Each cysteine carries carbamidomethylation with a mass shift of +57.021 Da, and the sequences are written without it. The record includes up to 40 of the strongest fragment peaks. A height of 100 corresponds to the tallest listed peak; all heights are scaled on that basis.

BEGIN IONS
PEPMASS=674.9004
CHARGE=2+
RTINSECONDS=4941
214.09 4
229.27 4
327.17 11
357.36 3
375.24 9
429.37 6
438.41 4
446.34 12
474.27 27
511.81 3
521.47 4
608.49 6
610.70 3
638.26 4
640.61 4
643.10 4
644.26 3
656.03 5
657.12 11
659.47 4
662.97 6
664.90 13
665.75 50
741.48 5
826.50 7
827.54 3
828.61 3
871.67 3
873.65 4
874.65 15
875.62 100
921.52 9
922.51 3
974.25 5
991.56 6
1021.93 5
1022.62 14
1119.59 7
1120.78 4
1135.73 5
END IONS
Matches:
1. VNLFPGLSPSALK[Label:13C(6)] [0.85]
2. something else [0.15]
Calculated monoisotopic mass: 1347.7858 Da
Share of listed intensity explained: 62%
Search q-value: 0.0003
Protein match: 182 kDa tankyrase-1-binding protein (Tnks1bp1, P58871)
Neutral mass: 1347.786 Da
Residues the ladder does not order: V1-N2, P5-L7, P9-K13
Peak assignments: b2 = 214.09, b3 = 327.17, y9²⁺ = 438.41, a4 = 446.34, b4 = 474.27, y10²⁺ = 511.81, y5 = 521.47, y6 = 608.49, p-H2O²⁺ = 665.75, b7 = 741.48, b8 = 828.61, y9 = 875.62, y10 = 1022.62, y11 = 1135.73

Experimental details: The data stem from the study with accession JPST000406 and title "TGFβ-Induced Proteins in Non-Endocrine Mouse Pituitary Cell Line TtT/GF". The sample under study is from Mus musculus. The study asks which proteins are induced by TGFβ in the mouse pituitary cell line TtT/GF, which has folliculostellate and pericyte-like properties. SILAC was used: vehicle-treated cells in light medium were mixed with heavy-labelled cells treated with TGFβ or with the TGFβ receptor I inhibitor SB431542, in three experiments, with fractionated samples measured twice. Sample conditions: strain: TtT/GF; material: cultured cells; silac mix: vehicle (light) and SB431542 TGFβ receptor I inhibitor (heavy); fraction: fraction 20. The proteins had been digested by trypsin. Acquired on LTQ Orbitrap. The fragment scans are low resolution (about ±0.5 m/z).